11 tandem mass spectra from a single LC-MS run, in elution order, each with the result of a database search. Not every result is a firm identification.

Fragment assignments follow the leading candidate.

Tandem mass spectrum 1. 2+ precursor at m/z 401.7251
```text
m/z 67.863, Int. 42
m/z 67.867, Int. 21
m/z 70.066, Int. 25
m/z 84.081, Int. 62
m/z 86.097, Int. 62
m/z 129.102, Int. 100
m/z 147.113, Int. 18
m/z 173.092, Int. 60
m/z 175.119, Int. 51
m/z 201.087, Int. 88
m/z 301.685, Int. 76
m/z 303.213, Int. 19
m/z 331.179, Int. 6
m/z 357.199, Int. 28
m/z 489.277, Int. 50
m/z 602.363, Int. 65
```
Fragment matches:
m/z 84.081: Imm-K-NH3
m/z 86.097: Imm-L/I
m/z 173.092: a2
m/z 175.119: y1
m/z 201.087: b2
m/z 301.685: y5++
m/z 303.213: y2
m/z 357.199: y6-H2O++
m/z 489.277: y4
m/z 602.363: y5
ID: AELGEKR [80%]; alternatively anything else [20%]

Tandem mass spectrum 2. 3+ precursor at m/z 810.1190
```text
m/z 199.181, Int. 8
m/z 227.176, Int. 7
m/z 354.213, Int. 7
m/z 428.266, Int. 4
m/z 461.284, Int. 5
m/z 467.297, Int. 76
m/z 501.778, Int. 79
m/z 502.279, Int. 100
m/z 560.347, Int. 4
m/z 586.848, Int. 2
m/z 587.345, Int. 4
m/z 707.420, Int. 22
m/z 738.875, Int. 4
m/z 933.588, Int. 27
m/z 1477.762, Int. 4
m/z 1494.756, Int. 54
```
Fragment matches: nothing assigned
ID: no reliable match

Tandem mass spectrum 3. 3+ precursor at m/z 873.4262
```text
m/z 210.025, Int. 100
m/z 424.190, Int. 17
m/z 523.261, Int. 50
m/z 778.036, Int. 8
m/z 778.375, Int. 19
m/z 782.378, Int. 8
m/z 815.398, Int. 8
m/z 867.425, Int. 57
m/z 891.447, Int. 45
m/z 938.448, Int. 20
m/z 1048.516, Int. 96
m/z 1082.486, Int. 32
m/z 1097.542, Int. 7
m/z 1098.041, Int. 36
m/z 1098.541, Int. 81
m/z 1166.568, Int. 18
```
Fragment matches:
m/z 424.190: b4
m/z 523.261: b5
m/z 782.378: y6
m/z 867.425: precursor-H2O+++
m/z 891.447: y16++
m/z 1048.516: y19++
m/z 1098.041: y20++
m/z 1098.541: y20++ 13C
m/z 1166.568: y21++
ID: GTQHVAQDAGNRDTGTVKWFNTSK [60%]; alternatively anything else [40%]

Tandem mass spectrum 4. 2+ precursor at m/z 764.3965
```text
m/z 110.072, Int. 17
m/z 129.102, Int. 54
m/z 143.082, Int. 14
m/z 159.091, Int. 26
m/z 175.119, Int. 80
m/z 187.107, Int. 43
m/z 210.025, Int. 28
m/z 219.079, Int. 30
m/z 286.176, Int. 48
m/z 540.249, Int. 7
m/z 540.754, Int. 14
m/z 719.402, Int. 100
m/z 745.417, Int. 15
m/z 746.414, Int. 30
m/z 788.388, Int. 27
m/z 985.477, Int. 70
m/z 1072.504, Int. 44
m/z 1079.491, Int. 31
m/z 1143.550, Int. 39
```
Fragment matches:
m/z 175.119: y1
m/z 187.107: b2
m/z 286.176: b3
m/z 985.477: y9
m/z 1072.504: y10
m/z 1143.550: y11
ID: SVVVASPADDAPLMR [90%]

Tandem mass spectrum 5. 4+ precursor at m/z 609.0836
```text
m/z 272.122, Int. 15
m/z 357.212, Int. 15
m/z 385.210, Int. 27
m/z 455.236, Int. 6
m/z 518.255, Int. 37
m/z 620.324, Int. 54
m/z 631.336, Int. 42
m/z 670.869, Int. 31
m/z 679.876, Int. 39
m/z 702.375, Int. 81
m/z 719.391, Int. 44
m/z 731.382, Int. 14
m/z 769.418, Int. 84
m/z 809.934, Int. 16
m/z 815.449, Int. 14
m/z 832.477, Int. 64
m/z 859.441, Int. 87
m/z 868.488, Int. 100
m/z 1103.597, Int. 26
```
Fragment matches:
m/z 518.255: y5
m/z 631.336: y6
m/z 670.869: b13-H2O++
m/z 679.876: b13++
m/z 702.375: y7
m/z 719.391: b14-H2O++
m/z 809.934: b15++
m/z 815.449: y8
ID: AVKPIPEGQHSITPYLAINDAAK [60%]; alternatively anything else [40%]

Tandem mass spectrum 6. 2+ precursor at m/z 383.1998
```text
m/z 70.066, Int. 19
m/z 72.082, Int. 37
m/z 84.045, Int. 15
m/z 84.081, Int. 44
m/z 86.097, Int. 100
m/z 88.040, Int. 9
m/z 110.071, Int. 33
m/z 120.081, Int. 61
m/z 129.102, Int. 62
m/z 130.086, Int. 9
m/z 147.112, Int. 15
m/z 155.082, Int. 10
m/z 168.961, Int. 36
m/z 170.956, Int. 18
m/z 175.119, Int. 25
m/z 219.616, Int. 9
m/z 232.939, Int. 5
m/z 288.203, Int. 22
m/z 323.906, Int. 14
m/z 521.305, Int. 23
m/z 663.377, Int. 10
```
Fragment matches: nothing assigned
ID: not identified

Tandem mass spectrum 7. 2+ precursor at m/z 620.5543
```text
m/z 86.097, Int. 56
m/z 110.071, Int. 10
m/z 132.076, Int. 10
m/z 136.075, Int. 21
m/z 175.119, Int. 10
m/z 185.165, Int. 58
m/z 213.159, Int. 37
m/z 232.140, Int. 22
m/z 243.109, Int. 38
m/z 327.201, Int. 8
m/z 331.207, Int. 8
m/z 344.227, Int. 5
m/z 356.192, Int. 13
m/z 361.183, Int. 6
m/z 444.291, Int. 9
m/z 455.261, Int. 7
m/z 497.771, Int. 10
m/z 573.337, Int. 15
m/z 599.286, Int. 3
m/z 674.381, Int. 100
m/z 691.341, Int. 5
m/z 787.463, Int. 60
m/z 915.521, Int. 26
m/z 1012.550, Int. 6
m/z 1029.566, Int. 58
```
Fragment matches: nothing assigned
ID: no confident match
Seems to contain ions of: VLNQITELVGR (2+), giving y1 175.119, b2 213.159, y2 232.140, b3 327.201, y3 331.207, y4 444.291, b4 455.261, y5 573.337, y6 674.381, y7 787.463, y8 915.521, y9 1029.566

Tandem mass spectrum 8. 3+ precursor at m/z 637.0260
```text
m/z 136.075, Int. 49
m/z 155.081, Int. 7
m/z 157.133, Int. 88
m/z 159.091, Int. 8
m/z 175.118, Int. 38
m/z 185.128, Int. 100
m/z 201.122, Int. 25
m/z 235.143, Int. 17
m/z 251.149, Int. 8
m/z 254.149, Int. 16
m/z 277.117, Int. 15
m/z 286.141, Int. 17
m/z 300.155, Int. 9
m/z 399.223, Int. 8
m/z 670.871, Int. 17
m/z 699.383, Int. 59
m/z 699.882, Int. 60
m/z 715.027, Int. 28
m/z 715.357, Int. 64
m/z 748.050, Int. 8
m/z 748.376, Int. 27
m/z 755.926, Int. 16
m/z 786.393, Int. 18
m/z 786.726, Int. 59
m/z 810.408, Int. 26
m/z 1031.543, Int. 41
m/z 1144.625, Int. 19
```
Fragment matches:
m/z 155.081: GP internal
m/z 157.133: a2
m/z 185.128: b2
m/z 254.149: GPV internal
m/z 286.141: AVD internal
m/z 300.155: IDA internal
m/z 399.223: b4
m/z 670.871: y13++
m/z 699.383: y14++
m/z 699.882: y14++ 13C
m/z 755.926: y15++
m/z 1031.543: y10
m/z 1144.625: y11
ID: LAVDIGPVIDAEAKAGIEK [90%]

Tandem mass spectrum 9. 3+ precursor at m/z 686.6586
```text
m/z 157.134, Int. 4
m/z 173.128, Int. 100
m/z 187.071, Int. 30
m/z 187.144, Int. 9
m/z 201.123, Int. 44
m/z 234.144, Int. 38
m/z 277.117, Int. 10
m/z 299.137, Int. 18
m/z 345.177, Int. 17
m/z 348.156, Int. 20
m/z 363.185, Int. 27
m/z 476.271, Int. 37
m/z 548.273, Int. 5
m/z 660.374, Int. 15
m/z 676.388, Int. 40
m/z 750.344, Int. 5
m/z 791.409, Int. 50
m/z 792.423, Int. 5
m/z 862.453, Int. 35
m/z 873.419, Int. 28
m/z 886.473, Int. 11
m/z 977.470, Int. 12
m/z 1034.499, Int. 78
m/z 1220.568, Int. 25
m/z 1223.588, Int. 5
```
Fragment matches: nothing assigned
ID: no confident match

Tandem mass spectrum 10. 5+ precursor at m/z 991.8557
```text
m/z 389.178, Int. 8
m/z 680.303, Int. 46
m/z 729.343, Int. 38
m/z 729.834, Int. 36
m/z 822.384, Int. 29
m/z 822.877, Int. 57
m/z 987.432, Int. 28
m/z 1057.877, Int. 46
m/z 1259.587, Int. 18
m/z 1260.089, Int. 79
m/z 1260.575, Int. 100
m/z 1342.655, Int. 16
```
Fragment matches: nothing assigned
ID: no confident match

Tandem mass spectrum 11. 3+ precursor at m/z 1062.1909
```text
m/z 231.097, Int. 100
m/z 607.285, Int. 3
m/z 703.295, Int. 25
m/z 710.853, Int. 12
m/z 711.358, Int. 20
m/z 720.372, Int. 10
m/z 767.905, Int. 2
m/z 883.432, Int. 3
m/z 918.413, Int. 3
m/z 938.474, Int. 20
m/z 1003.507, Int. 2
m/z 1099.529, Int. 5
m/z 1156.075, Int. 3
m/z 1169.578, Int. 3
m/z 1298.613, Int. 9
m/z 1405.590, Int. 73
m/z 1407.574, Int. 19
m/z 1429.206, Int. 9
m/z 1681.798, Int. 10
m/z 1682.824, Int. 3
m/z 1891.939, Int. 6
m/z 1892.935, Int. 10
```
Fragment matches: nothing assigned
ID: no peptide assigned

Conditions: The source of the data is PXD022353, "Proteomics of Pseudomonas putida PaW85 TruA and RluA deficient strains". The sample originates from Pseudomonas putida KT2440. Sample details: strain: PaW85 (KT2440 isogenic); material: whole cells; genotype: truA deletion; medium: M9 glucose + casamino acids; time: mid-log phase. Peptides were produced with trypsin as the protease. Measured on LTQ Orbitrap XL.